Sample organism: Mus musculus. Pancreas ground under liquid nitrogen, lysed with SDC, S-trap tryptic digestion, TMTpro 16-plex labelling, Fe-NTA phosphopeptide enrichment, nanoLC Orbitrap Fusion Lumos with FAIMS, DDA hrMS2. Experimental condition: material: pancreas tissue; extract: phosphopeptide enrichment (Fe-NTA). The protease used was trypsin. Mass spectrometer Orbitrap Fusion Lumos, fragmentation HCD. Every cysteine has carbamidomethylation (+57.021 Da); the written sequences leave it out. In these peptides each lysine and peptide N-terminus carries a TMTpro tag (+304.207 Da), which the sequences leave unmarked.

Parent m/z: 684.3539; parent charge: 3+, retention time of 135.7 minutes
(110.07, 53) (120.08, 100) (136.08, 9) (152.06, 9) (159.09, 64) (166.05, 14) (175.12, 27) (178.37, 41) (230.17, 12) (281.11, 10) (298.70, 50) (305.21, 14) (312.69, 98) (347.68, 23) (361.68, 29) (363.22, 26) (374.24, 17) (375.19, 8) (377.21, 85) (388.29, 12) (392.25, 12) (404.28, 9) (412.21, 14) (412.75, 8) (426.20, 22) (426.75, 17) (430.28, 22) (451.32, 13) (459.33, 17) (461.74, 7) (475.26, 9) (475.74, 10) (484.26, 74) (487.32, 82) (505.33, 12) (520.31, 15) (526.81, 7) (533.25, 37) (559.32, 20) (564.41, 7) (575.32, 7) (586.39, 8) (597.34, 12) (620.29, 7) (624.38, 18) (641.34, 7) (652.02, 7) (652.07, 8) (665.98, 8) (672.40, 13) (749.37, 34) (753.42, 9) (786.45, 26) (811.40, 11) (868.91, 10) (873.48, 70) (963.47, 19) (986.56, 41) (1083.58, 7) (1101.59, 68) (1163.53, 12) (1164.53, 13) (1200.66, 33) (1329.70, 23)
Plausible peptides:
1) S(+79.97)IHEVDISNLEAALR (0.99)
Chemical formula: C79[13C]7H145N22[15N]2O31P | Theoretical neutral mass: 2050.0421 Da | Matched intensity: 58% | Backbone bonds with an ion: 10 of 14 | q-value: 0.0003 | Protein: Pleckstrin homology domain-containing family A member 6 (Plekha6, Q7TQG1) | Location: 992-1006 | Taxon: Mus musculus | Observed mass: 2050.040 Da
Annotated peaks:
m/z 110.07: H immonium
m/z 175.12: y1
m/z 305.21: whole tag
m/z 312.69: b3-H3PO4(2+)
m/z 361.68: b3(2+)
m/z 377.21: b4-H3PO4(2+)
m/z 426.20: b4(2+)
m/z 426.75: b5-H3PO4(2+)
m/z 430.28: y4
m/z 475.74: b5(2+)
m/z 484.26: b6-H3PO4(2+)
m/z 487.32: b2-H3PO4
m/z 533.25: b6(2+)
m/z 559.32: y5
m/z 624.38: b3-H3PO4
m/z 641.34: b9-H3PO4(2+)
m/z 672.40: y6
m/z 753.42: b4-H3PO4
m/z 786.45: y7
m/z 811.40: b11(2+)
m/z 873.48: y8
m/z 986.56: y9
m/z 1083.58: y10-H2O
m/z 1101.59: y10
m/z 1200.66: y11
m/z 1329.70: y12